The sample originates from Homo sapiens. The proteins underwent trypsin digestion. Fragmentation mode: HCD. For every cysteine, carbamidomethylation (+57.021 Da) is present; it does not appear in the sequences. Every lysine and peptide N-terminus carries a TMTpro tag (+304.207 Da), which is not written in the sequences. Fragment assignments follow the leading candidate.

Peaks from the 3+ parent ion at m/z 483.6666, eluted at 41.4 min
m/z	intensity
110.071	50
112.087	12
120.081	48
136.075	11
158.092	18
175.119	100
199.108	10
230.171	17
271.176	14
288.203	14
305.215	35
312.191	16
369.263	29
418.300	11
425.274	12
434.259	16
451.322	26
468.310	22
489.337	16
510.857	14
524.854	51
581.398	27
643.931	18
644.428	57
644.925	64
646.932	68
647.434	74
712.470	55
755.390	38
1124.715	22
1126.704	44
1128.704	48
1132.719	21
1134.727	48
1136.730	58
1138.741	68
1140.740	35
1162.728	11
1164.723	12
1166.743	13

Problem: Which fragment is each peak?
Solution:
ion	m/z
y1 +R	175.119
y2 +L	288.203
y6	712.470
b1^2 +K	369.263
b3^2 +PT	468.310
b4^2 +L	524.854
b5^2 +I	581.398
y1-NH3	158.092
y2-NH3	271.176
internal-PTL	312.191
internal-PTLI	425.274
Imm-R-NH3	112.087
cleaved tag	305.215

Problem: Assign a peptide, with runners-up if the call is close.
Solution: KPTLILR
Confidence: very strong

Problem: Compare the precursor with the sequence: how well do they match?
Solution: Calculated m/z 483.6651 implies an error of +3.0 ppm.

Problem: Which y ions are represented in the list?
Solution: y1, y2 and y6.

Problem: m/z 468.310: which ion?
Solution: Assignment for m/z 468.310: b3^2, i.e. the first 3 residues (KPT), charge 2+.